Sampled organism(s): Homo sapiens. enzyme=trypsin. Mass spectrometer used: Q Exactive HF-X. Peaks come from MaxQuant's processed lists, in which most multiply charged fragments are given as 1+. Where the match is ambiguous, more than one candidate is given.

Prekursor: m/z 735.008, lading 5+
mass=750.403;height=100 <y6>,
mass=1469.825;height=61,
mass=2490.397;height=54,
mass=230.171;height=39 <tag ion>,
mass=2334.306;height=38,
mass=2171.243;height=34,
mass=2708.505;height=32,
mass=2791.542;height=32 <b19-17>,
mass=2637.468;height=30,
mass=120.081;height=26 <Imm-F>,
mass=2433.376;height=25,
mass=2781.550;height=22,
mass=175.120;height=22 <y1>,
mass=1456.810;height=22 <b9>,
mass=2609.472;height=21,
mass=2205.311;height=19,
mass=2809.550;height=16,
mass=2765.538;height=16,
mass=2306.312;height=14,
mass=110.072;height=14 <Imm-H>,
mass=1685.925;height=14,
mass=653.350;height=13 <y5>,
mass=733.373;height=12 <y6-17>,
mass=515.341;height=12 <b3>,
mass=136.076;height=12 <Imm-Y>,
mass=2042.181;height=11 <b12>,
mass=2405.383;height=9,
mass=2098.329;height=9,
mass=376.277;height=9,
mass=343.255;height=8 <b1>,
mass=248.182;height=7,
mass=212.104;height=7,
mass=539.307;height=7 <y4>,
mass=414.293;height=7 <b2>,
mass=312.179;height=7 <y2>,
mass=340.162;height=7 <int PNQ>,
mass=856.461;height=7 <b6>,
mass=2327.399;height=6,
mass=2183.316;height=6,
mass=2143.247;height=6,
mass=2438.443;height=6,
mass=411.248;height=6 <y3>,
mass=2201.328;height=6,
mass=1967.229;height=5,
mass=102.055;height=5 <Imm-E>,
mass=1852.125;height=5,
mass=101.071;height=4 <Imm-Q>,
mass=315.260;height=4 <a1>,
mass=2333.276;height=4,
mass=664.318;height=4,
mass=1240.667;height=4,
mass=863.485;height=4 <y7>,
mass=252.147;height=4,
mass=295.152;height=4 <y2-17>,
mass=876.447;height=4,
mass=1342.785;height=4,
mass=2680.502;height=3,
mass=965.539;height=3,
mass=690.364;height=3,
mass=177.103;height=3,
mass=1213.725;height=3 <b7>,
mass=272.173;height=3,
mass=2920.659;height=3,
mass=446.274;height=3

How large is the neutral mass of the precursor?
Taking the proton mass 1.00728 off the m/z and then multiplying by 5 gives 3670.004 Da.

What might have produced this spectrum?
  (tmt)-LATPEDK(tmt)QDIDK(tmt)QYVGFATLPNQVHR	firm, 99%

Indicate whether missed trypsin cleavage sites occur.
2; cleavage was missed after K7 and K12.

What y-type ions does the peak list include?
y1, y2, y3, y4, y5, y6 and y7.

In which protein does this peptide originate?
Septin-5 (SEPTIN5, Q99719), residues 11 to 36.